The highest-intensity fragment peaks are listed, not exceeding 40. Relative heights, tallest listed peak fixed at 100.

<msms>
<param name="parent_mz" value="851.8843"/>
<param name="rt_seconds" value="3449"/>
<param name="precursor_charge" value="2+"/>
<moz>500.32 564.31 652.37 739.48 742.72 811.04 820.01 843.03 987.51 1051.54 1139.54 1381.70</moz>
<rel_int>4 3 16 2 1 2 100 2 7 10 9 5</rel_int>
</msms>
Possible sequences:
1. [TMT6plex]-FC[Carbamidomethyl]DSPTSDLEM[Oxidation]R	0.90
Molecular formula: C67[13C]4H112N17[15N]O26S2 | Calculated monoisotopic mass: 1701.7541 Da | Mass error: -0.0 ppm | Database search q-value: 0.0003 | Source protein: Zinc finger protein 609 (ZNF609, O15014) | Residues: 355-366 | Taxon: Homo sapiens
Peak labels: y4 564.31, b3 652.37, b4 739.48, y9 1051.54, b8 1139.54, b10 1381.70

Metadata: The biological material was derived from Homo sapiens. Sample details: run type: fraction series; strain: Jurkat; material: cells; health: T-cell acute lymphoblastic leukemia cell line; time: 4 hours; tmt channels: vehicle (DMSO) x3, ALV1 1 µM, ALV2 1 µM; fraction: 24. The protease here was trypsin. The measurements used Orbitrap Fusion Lumos as the mass spectrometer and CID for fragmentation. The fragment scans are low resolution (about ±0.5 m/z).